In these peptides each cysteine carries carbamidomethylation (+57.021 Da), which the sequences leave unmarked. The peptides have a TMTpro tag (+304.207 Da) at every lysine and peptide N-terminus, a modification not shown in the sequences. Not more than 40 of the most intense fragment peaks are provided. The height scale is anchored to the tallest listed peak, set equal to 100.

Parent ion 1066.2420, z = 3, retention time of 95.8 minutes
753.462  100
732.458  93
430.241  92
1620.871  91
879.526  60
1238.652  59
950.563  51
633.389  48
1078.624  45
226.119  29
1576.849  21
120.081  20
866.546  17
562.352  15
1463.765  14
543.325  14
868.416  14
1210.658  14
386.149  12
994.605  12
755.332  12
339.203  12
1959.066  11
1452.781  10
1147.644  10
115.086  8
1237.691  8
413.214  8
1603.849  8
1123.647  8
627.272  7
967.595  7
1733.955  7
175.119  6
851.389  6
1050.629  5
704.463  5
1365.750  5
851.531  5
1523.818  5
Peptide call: SGLAVFAQCPQLPASQNEQLPLLPASR
Estimated probability: 99%
PTMs: only the fixed ones; Molecular formula: C135[13C]7H231N37[15N]2O42S; Precursor mass error: +0.2 ppm; Bonds covered: 20 of 26; Measured neutral mass: 3195.704 Da
Matched peaks: 120.081 -> F immonium; 175.119 -> y1+; 226.119 -> internal-PQ; 339.203 -> internal-PQL; 386.149 -> internal-QCP; 413.214 -> y4-NH3+; 430.241 -> y4+; 543.325 -> y5+; 562.352 -> b3+; 627.272 -> internal-PASQNE; 633.389 -> b4+; 704.463 -> a5+; 732.458 -> b5+; 753.462 -> y7+; 851.531 -> a6+; 866.546 -> y8+; 879.526 -> b6+; 950.563 -> b7+; 994.605 -> y9+; 1050.629 -> a8+; 1078.624 -> b8+; 1123.647 -> y10+; 1210.658 -> a9+; 1237.691 -> y11+; 1238.652 -> b9+; 1365.750 -> y12+; 1452.781 -> y13+; 1463.765 -> b11+; 1523.818 -> y14+; 1576.849 -> b12+; 1603.849 -> y15-NH3+; 1620.871 -> y15+; 1733.955 -> y16+; 1959.066 -> y18+

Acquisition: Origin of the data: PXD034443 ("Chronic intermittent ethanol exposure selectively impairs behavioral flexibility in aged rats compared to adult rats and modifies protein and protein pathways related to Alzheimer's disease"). The sample derives from Rattus norvegicus. Enzyme used for proteolysis: trypsin. The measurements were made on Q Exactive HF.